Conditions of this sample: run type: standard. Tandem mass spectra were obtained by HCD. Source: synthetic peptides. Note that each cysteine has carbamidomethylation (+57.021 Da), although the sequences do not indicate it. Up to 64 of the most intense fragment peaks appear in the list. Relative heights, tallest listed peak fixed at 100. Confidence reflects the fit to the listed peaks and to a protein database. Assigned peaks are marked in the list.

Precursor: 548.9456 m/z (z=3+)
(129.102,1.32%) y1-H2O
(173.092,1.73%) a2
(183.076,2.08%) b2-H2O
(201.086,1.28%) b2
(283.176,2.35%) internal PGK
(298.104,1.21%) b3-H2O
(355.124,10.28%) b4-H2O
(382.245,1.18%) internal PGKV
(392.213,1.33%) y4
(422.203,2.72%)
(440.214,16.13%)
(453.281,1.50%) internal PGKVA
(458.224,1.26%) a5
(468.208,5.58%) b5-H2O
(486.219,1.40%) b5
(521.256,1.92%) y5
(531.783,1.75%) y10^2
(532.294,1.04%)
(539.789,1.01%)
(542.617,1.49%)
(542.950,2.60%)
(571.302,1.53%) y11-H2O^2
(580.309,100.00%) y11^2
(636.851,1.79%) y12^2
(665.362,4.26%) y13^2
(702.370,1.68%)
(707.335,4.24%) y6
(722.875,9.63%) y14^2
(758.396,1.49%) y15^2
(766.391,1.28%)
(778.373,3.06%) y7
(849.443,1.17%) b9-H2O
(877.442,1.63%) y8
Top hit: EADGIPGKVAWEASSK 99%
Precursor error: -0.3 ppm; Backbone bonds with an ion: 11 of 15; Stretches of unproven order: G7-K8, A13-K16